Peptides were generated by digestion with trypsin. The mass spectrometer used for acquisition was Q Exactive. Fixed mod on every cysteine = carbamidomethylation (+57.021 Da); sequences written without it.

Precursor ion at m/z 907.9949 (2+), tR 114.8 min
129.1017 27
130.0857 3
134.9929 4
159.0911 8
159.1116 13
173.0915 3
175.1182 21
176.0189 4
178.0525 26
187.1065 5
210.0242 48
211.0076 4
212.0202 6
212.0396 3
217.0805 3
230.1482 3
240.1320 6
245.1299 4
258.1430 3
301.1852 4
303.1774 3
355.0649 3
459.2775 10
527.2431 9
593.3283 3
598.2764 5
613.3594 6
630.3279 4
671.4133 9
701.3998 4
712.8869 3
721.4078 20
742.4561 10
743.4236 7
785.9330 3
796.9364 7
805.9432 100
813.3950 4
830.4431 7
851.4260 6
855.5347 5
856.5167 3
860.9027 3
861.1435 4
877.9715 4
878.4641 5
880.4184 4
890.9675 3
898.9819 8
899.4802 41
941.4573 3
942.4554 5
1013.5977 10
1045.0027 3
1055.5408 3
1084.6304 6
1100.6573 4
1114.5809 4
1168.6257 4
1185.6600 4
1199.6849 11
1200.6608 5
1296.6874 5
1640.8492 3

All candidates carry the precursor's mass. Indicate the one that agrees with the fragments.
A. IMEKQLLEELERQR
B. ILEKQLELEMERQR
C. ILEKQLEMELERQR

Choice A (IMEKQLLEELERQR). Matched b and y ion counts: 14 for A, 4 for B and 7 for C.

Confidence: high
Annotation:
175.1182 → y1
245.1299 → b2
303.1774 → y2
459.2775 → y3
593.3283 → y9^2+
630.3279 → b5
701.3998 → y5
712.8869 → y11-17^2+
721.4078 → y11^2+
743.4236 → b6
785.9330 → y12^2+
830.4431 → y6
898.9819 → p-18^2+
899.4802 → p-17^2+
942.4554 → y7-17
1055.5408 → y8-17
1114.5809 → b9
1168.6257 → y9-17
1185.6600 → y9
1296.6874 → y10-17
1640.8492 → b13